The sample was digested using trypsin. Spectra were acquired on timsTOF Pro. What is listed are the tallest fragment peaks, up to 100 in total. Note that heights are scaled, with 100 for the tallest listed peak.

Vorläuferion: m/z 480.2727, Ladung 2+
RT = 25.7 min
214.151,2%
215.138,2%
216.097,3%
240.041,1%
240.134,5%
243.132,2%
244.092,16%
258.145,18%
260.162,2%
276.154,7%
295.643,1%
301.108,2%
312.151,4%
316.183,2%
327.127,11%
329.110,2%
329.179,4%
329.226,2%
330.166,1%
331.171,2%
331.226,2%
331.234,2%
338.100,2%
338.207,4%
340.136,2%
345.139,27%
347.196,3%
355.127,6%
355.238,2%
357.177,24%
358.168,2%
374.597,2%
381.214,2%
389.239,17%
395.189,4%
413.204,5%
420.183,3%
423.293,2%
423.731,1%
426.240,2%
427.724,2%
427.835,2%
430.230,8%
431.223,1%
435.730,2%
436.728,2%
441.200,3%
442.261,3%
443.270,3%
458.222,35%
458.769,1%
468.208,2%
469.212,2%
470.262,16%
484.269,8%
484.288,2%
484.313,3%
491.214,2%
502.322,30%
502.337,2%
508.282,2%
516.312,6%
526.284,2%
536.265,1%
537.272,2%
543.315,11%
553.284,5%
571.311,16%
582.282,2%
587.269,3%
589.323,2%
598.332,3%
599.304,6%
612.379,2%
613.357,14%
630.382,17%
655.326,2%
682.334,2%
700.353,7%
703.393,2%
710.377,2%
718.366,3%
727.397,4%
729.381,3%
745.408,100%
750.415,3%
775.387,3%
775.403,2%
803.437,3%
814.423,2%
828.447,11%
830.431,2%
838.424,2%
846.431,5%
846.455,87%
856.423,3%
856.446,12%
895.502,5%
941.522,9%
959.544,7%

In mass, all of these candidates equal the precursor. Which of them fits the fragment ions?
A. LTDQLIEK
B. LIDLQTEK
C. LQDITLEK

Chosen: A (LTDQLIEK).

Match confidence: 99%
Ions assigned:
m/z 276.154: y2 +EK
m/z 389.239: y3 +I
m/z 502.322: y4 +L
m/z 630.382: y5 +Q
m/z 745.408: y6 +D
m/z 846.455: y7 +T
m/z 423.731: y7^2
m/z 215.138: b2 +LT
m/z 330.166: b3 +D
m/z 458.222: b4 +Q
m/z 571.311: b5 +L
m/z 258.145: y2-H2O
m/z 484.313: y4-H2O
m/z 613.357: y5-NH3
m/z 727.397: y6-H2O
m/z 828.447: y7-H2O
m/z 312.151: b3-H2O
m/z 441.200: b4-NH3
m/z 430.230: a4
m/z 543.315: a5
m/z 959.544: precursor
m/z 216.097: internal DQ-CO
m/z 243.132: internal IE
m/z 244.092: internal DQ
m/z 327.127: internal TDQ-H2O
m/z 345.139: internal TDQ
m/z 357.177: internal DQL
m/z 470.262: internal DQLI